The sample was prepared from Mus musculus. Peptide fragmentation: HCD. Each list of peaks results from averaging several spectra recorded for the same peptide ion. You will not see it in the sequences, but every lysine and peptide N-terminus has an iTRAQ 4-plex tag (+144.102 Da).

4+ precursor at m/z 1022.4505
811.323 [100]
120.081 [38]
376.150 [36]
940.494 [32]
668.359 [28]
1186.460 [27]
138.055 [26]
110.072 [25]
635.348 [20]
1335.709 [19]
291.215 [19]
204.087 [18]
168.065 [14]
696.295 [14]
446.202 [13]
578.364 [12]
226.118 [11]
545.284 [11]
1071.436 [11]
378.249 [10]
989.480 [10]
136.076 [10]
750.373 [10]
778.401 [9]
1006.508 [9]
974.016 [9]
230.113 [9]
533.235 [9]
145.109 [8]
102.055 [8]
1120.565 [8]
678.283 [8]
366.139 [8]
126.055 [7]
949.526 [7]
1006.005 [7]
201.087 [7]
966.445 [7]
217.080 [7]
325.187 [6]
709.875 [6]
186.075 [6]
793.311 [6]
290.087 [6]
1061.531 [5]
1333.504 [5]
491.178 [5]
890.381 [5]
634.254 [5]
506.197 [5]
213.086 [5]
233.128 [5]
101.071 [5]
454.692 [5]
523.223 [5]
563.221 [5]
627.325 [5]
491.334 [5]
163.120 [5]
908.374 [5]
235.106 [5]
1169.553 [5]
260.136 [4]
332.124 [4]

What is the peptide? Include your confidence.
DGESYDPYDFSEAETQMPQVHT(ph)PKTDDSQEK
Confidence: confident, 99%

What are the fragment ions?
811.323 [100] b6
120.081 [38] imm. F
376.150 [36] int(YDP)
940.494 [32] y14-H3PO4++
668.359 [28] y9++
1186.460 [27] b9
138.055 [26] ?
110.072 [25] imm. H
635.348 [20] y4
1335.709 [19] y9
291.215 [19] y1
204.087 [18] ?
168.065 [14] ?
696.295 [14] b5
446.202 [13] b3
578.364 [12] ?
226.118 [11] int(PQ)
545.284 [11] ?
1071.436 [11] b8
378.249 [10] ?
989.480 [10] y14++
136.076 [10] imm. Y
750.373 [10] y5
778.401 [9] y11-H3PO4++
1006.508 [9] y15-H3PO4++ 13C
974.016 [9] ?
230.113 [9] int(TQ)
533.235 [9] b4
145.109 [8] whole tag
102.055 [8] imm. E
1120.565 [8] y17-H3PO4++
678.283 [8] b5-H2O
366.139 [8] ?
126.055 [7] ?
949.526 [7] ?
1006.005 [7] y15-H3PO4++
201.087 [7] int(EA)
966.445 [7] y7
217.080 [7] int(ES)
325.187 [6] int(PQV)
709.875 [6] y10-H3PO4++
186.075 [6] ?
793.311 [6] b6-H2O
290.087 [6] ?
1061.531 [5] ?
1333.504 [5] ?
491.178 [5] int(DPYD)
890.381 [5] ?
634.254 [5] ?
506.197 [5] ?
213.086 [5] int(DP)
233.128 [5] ?
101.071 [5] imm. Q
454.692 [5] ?
523.223 [5] int(PYDF)
563.221 [5] ?
627.325 [5] ?
491.334 [5] ?
163.120 [5] ?
908.374 [5] b7
235.106 [5] int(FS)
1169.553 [5] y17++
260.136 [4] b1
332.124 [4] ?

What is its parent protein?
DNA replication licensing factor MCM3 (Mcm3, P25206), residues 698 to 728.

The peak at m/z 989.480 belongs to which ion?
The peak at m/z 989.480 is assigned to y14++, which represents the last 14 residues (PQVHTPKTDDSQEK), charge 2+.

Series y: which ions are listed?
y1, y4, y5, y7, y9, y14 and y17.

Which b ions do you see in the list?
b1, b3, b4, b5, b6, b7, b8 and b9.